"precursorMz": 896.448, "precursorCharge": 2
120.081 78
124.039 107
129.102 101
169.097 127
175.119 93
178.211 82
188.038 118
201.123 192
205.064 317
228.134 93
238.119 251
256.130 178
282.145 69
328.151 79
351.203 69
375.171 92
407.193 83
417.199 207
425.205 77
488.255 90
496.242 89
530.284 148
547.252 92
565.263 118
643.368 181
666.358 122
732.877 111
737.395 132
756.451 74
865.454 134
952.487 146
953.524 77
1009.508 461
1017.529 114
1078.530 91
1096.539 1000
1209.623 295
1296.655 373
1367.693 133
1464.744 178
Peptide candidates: unassigned
Measured neutral mass: 1790.881 Da

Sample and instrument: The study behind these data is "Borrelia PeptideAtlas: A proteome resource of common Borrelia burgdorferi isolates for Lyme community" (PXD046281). Organism(s): Borreliella burgdorferi.